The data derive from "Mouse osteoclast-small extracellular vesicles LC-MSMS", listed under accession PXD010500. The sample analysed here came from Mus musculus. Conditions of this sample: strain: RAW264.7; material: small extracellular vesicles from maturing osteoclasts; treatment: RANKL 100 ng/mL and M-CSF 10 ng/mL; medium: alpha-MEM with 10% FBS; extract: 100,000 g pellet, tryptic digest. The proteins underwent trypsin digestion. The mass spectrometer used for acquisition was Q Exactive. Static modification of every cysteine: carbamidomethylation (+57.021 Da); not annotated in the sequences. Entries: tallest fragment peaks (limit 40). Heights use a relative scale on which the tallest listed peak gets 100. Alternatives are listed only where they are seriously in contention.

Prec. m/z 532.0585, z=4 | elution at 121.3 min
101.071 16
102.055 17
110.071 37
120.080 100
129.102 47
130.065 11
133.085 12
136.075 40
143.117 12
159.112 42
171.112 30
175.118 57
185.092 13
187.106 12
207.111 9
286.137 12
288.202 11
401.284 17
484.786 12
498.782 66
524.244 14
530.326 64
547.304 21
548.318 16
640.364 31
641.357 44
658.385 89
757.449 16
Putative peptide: FRKDPPLAAVTTAVQELLR (99%)
Elemental formula: C96H161N27O27; Calculated mass: 2124.2055 Da; Error: -0.3 ppm; Cleavages seen: 8 of 18; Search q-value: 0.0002; Residues the ladder does not order: F1-A9, T11-A13
Assignments: 175.118 y1; 288.202 y2; 401.284 y3; 530.326 y4; 658.385 y5; 757.449 y6; 498.782 b9++; 548.318 b10++; 641.357 y5-NH3; 640.364 b12-H2O++; 143.117 int(AV-CO); 171.112 int(AV); 101.071 immonium Q; 102.055 immonium E; 120.080 immonium F